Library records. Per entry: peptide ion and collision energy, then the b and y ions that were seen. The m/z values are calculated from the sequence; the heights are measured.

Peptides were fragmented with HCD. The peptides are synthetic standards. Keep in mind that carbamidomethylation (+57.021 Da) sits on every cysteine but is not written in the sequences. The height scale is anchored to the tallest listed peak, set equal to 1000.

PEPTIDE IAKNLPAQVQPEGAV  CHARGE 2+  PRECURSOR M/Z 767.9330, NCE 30
185.128; 26 = b_2
189.123; 36 = y_2
246.145; 32 = y_3
313.223; 27 = b_3
354.724; 4 = b_7++
375.187; 26 = y_4
418.753; 29 = b_8++
427.266; 94 = b_4
468.287; 23 = b_9++
472.240; 1000 = y_5
532.317; 37 = b_10++
540.350; 323 = b_5
580.843; 6 = b_11++
600.299; 118 = y_6
645.364; 21 = b_12++
673.875; 18 = b_13++
699.367; 15 = y_7
708.440; 49 = b_7
709.394; 31 = b_14++
827.426; 12 = y_8
836.499; 87 = b_8
898.463; 9 = y_9
935.567; 133 = b_9
995.516; 158 = y_10
1063.626; 333 = b_10
1108.600; 6 = y_11
1289.721; 25 = b_12
1346.743; 9 = b_13
1350.738; 13 = y_13
1417.780; 6 = b_14
1421.775; 5 = y_14

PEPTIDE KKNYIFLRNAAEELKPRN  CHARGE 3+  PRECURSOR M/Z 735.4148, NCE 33
129.102; 789 = b_2++
133.061; 86 = y_1
257.197; 154 = b_2
289.162; 13 = y_2
371.240; 34 = b_3
386.215; 153 = y_3
514.310; 51 = y_4
534.303; 32 = b_4
627.394; 105 = y_5
647.388; 37 = b_5
649.352; 36 = y_11++
705.894; 44 = y_12++
724.904; 21 = b_12++
756.436; 76 = y_6
779.428; 278 = y_13++
789.425; 25 = b_13++
835.970; 279 = y_14++
845.967; 17 = b_14++
885.479; 60 = y_7
917.502; 457 = y_15++
956.516; 50 = y_8
974.524; 1000 = y_16++
1027.553; 49 = y_9
1038.571; 324 = y_17++
1141.596; 31 = y_10

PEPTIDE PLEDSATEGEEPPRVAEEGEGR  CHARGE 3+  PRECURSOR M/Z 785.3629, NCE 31
175.119; 24 = y_1
211.144; 422 = b_2
232.140; 121 = y_2
340.187; 188 = b_3
418.204; 65 = y_4
455.214; 206 = b_4
542.246; 48 = b_5
547.247; 50 = y_5
550.278; 13 = y_10++
598.805; 509 = y_11++
613.283; 34 = b_6
663.326; 136 = y_12++
676.290; 8 = y_6
714.330; 14 = b_7
727.847; 31 = y_13++
747.327; 37 = y_7
756.358; 355 = y_14++
820.879; 225 = y_15++
839.900; 6 = b_16++
843.373; 23 = b_8
846.395; 17 = y_8
871.403; 462 = y_16++
900.395; 5 = b_9
906.922; 316 = y_17++
950.438; 549 = y_18++
1007.951; 550 = y_19++
1029.437; 11 = b_10
1061.974; 7 = b_20++
1072.472; 1000 = y_20++
1129.014; 338 = y_21++
1158.480; 19 = b_11
1196.602; 23 = y_11

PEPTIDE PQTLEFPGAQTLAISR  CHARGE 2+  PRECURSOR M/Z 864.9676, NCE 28
175.119; 72 = y_1
226.119; 386 = b_2
262.151; 67 = y_2
327.166; 263 = b_3
440.250; 127 = b_4
446.272; 38 = y_4
507.291; 61 = y_10++
559.356; 41 = y_5
569.293; 236 = b_5
660.404; 41 = y_6
716.361; 236 = b_6
788.462; 72 = y_7
916.521; 68 = y_9
1013.574; 1000 = y_10
1160.642; 371 = y_11
1289.685; 225 = y_12
1402.769; 83 = y_13
1503.817; 182 = y_14

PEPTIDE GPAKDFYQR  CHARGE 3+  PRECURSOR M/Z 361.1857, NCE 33
155.081; 255 = b_2
175.119; 918 = y_1
226.119; 177 = b_3
235.124; 76 = b_5++
303.178; 612 = y_2
428.719; 133 = y_6++
464.238; 210 = y_7++
466.241; 406 = y_3
613.309; 316 = y_4
728.336; 1000 = y_5

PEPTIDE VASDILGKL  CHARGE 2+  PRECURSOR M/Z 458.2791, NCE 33
132.102; 92 = y_1
171.113; 1000 = b_2
258.145; 71 = b_3
260.197; 437 = y_2
272.197; 16 = y_5++
317.218; 973 = y_3
373.172; 229 = b_4
392.732; 3 = b_8++
430.302; 644 = y_4
486.256; 160 = b_5
543.386; 271 = y_5
599.340; 6 = b_6
658.413; 131 = y_6
745.445; 693 = y_7
784.456; 8 = b_8
816.483; 505 = y_8

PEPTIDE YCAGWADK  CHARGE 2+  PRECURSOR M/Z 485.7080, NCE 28
147.113; 69 = y_1
262.140; 122 = y_2
288.642; 1 = y_5++
324.101; 321 = b_2
333.177; 144 = y_3
395.138; 28 = b_3
404.176; 125 = y_7++
452.160; 11 = b_4
519.256; 53 = y_4
576.278; 269 = y_5
638.239; 9 = b_5
647.315; 1000 = y_6
709.276; 6 = b_6
807.345; 406 = y_7
824.303; 5 = b_7

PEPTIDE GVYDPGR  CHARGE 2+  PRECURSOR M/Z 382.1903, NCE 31
157.097; 62 = b_2
175.119; 196 = y_1
329.193; 1000 = y_3
444.220; 52 = y_4
607.283; 96 = y_5

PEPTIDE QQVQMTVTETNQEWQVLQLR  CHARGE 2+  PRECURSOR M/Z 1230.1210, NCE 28
175.119; 369 = y_1
257.124; 466 = b_2
288.203; 408 = y_2
356.193; 533 = b_3
416.262; 815 = y_3
484.251; 317 = b_4
529.346; 1000 = y_4
615.292; 259 = b_5
628.414; 624 = y_5
716.340; 266 = b_6
756.473; 577 = y_6
815.408; 274 = b_7
942.552; 746 = y_7
1045.498; 102 = b_9
1071.595; 502 = y_8
1199.653; 404 = y_9
1313.696; 518 = y_10
1414.744; 776 = y_11
1543.786; 387 = y_12
1644.834; 841 = y_13
1743.902; 72 = y_14
1844.950; 87 = y_15

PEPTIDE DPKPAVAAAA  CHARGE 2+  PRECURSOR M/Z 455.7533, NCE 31
161.092; 527 = y_2
213.087; 28 = b_2
232.129; 40 = y_3
303.166; 7 = y_4
304.674; 32 = b_6++
340.192; 287 = b_7++
341.182; 81 = b_3
375.711; 87 = b_8++
438.235; 8 = b_4
509.272; 77 = b_5
570.325; 6 = y_7
608.340; 406 = b_6
679.377; 1000 = b_7
698.420; 6 = y_8
750.414; 700 = b_8
821.452; 37 = b_9

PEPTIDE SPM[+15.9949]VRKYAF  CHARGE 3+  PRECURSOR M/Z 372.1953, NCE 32
166.086; 1000 = y_1
185.092; 53 = b_2
237.123; 238 = y_2
342.695; 33 = y_5++
392.229; 168 = y_6++
400.187; 17 = y_3
439.731; 24 = b_7++
465.747; 201 = y_7++
475.250; 16 = b_8++
514.273; 347 = y_8++
528.282; 41 = y_4
684.383; 127 = y_5
783.451; 275 = y_6
930.487; 86 = y_7